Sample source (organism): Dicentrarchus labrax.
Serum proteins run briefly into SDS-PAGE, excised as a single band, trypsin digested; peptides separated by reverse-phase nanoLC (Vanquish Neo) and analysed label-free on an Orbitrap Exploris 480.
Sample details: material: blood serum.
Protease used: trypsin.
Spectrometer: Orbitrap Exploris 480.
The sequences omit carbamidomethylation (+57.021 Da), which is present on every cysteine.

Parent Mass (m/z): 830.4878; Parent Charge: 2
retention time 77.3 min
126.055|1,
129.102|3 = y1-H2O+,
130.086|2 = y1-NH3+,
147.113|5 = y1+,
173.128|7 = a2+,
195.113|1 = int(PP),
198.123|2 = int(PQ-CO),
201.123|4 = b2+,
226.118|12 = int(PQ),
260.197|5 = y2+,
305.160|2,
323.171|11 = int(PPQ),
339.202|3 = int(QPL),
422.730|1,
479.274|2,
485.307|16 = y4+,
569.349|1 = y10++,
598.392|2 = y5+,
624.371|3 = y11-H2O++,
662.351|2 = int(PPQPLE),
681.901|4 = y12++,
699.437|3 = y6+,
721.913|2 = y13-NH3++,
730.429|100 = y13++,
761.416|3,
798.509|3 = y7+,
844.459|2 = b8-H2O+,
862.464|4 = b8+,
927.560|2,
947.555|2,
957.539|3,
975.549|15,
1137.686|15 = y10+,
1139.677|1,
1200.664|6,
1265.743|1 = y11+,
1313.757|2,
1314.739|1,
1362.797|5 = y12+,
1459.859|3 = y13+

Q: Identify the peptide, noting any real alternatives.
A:
1. TVPPQPLEVTLPQIK (prob. 99%)

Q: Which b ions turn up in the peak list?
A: b2 and b8.

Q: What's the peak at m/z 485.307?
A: Peak m/z 485.307 -> y4+: the last 4 residues (PQIK), charge 1+.